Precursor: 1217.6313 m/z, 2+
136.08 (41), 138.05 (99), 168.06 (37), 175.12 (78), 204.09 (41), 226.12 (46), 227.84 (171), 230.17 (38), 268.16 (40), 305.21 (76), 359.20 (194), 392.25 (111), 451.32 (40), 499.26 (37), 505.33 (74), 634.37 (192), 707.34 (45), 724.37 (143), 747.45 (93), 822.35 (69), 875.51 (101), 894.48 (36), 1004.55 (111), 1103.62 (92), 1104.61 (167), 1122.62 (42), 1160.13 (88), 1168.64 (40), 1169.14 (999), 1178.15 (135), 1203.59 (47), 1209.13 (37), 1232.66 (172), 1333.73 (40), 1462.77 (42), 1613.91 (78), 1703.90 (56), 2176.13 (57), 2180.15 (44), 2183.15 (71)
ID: (tmtpro)-SLELQEVEPLGLPQAS(ph)PSR (confidence 99%)
Intensity explained: 47%; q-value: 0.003; Taxon: Homo sapiens; Specificity: one end was not made by the enzyme
Fragment annotation:
| m/z | ion |
|---|---|
| 175.12 | y1 |
| 359.20 | y3 |
| 822.35 | y7 |
| 392.25 | b1 |
| 505.33 | b2 |
| 634.37 | b3 |
| 747.45 | b4 |
| 875.51 | b5 |
| 1004.55 | b6 |
| 1103.62 | b7 |
| 1232.66 | b8 |
| 499.26 | y5-H3PO4 |
| 724.37 | y7-H3PO4 |
| 894.48 | y9-H3PO4 |
| 1104.61 | y11-H3PO4 |
| 707.34 | y13-NH3++ |
| 1168.64 | p-H3PO4++ |
| 226.12 | internal PQ |
| 268.16 | internal PLG |
| 305.21 | whole tag |

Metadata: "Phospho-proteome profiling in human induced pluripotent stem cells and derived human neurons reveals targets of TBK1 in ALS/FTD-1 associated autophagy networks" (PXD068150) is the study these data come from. Taxon: Homo sapiens. The study identifies TBK1 phosphorylation targets linked to ALS/FTD by comparing isogenic induced pluripotent stem cell lines with different TBK1 genotypes, both as proliferating stem cells and as induced excitatory neurons. Samples were multiplexed with TMTpro 18-plex labels and analysed by phosphoproteomics normalised to protein abundance. Recorded for this sample: method: TMTpro 18-plex, Orbitrap HCD MS2. Enzyme: trypsin. Spectra were acquired by HCD fragmentation.